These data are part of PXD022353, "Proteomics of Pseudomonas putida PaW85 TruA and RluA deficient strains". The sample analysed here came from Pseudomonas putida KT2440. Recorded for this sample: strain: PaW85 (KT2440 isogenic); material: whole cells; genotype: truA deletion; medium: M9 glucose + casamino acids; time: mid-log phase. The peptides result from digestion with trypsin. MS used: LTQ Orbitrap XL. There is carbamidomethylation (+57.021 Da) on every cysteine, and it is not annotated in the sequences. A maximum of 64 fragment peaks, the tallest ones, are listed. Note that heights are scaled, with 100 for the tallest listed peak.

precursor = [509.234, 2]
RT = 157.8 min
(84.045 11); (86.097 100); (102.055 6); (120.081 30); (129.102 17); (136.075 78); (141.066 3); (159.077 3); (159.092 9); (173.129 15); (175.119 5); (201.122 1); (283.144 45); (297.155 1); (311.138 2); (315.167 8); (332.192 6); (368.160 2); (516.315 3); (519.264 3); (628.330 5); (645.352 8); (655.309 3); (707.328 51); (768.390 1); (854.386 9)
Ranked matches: {"YFGMTGWR": 0.99}
Intensity explained: 54%
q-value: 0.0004
Organism: Pseudomonas putida
Observed mass: 1016.453 Da
Residues whose order the peaks leave open: Y1-F2, T5-W7
Peaks accounted for:
immonium Y 136.075
y6 707.328
a2 283.144
immonium F 120.081
immonium W 159.092
y1 175.119
y4 519.264
TG internal 159.077
TG-18 internal 141.066
b2 311.138
b3 368.160